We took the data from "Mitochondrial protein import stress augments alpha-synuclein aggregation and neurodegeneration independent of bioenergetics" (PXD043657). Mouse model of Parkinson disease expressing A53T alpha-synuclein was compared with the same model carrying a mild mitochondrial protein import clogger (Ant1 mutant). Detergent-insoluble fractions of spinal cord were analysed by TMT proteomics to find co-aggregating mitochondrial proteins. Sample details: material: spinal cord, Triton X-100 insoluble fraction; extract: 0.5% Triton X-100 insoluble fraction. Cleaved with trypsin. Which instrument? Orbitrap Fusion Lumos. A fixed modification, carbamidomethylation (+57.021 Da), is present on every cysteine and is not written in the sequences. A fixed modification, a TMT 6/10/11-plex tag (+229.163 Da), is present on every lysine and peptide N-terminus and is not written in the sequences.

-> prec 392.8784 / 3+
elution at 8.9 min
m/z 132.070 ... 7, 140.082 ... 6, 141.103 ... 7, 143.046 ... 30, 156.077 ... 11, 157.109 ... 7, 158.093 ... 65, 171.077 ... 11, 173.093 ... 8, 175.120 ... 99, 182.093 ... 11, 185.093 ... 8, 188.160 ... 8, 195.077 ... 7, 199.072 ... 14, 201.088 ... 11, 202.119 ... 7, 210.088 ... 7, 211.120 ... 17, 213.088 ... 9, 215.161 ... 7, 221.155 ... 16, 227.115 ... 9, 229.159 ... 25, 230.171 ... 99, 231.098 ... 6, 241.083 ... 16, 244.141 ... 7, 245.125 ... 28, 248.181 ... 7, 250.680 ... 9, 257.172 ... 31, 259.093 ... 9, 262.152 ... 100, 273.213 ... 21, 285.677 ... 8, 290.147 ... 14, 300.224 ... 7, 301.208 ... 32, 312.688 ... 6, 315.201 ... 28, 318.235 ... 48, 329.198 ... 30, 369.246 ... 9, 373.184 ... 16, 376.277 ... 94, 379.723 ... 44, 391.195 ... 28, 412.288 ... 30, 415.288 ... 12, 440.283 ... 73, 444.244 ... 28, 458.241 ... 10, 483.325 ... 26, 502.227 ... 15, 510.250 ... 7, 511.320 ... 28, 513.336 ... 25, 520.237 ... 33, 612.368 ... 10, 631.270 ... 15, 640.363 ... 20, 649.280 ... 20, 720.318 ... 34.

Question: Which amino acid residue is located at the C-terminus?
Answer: R, arginine.

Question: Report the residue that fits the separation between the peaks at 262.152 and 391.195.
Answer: The step is 129.043; glutamate (E) has residue mass 129.043 and matches it.

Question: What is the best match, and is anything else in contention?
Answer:
1) ARAEEESR 99%

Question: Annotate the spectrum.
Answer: 175.120: y1+, 262.152: y2+, 391.195: y3+, 520.237: y4+, 649.280: y5+, 720.318: y6+, 301.208: b1+, 229.159: b2++, 329.198: b4++, 458.241: b6++, 157.109: y1-H2O+, 158.093: y1-NH3+, 244.141: y2-H2O+, 245.125: y2-NH3+, 373.184: y3-H2O+, 502.227: y4-H2O+, 631.270: y5-H2O+, 440.283: b2-NH3+, 511.320: b3-NH3+, 640.363: b4-NH3+, 273.213: a1+, 173.093: internal-AE-CO, 201.088: internal-AE, 231.098: internal-EE-CO, 241.083: internal-EE-H2O, 259.093: internal-EE, 230.171: tag ion

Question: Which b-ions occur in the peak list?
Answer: b1, b2, b4 and b6.

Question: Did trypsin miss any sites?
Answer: Yes: after R2 (1 in all).

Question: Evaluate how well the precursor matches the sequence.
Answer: The calculated m/z equals 392.8772; accordingly, the error equals +3.1 ppm.

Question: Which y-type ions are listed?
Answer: y1, y2, y3, y4, y5 and y6.